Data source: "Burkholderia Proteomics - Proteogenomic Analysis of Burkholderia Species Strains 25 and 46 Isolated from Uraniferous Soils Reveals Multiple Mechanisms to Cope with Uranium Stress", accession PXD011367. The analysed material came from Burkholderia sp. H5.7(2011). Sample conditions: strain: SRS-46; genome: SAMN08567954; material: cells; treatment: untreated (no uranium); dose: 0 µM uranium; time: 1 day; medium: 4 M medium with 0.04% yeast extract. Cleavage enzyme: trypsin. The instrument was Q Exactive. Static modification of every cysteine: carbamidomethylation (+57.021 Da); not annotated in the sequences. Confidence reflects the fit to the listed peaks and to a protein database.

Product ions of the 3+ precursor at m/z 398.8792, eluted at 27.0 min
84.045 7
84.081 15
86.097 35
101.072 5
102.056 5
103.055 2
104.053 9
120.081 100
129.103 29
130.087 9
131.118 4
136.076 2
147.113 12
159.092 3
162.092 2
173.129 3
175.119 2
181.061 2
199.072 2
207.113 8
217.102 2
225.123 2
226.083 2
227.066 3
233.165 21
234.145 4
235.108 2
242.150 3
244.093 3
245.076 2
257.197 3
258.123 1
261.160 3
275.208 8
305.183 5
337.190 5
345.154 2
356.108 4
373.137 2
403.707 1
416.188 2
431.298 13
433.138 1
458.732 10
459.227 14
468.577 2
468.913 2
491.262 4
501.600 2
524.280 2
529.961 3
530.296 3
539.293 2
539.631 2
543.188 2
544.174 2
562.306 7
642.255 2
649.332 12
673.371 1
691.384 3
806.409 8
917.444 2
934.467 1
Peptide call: FLQDEMGVKK (very high, 99%)
Mods: none
Chemical formula: C53H87N13O16S
Share of listed intensity explained: 77%
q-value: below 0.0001
Measured neutral mass: 1193.616 Da
What each peak is: 84.045: E-H2O immonium; 84.081: K-NH3 immonium; 86.097: L/I immonium; 101.072: Q immonium; 102.056: E immonium; 104.053: M immonium; 120.081: F immonium; 129.103: y1-H2O+; 130.087: y1-NH3+; 147.113: y1+; 227.066: internal DE-H2O; 233.165: a2+; 242.150: internal LQ; 244.093: internal QD; 245.076: internal DE; 257.197: y2-H2O+; 261.160: b2+; 275.208: y2+; 337.190: y6-H2O++; 373.137: internal QDE; 403.707: y7++; 431.298: y4+; 433.138: internal DEMG; 458.732: y8-H2O++; 459.227: y8-NH3++; 524.280: y9++; 673.371: y6-H2O+; 691.384: y6+; 806.409: y7+; 917.444: y8-NH3+; 934.467: y8+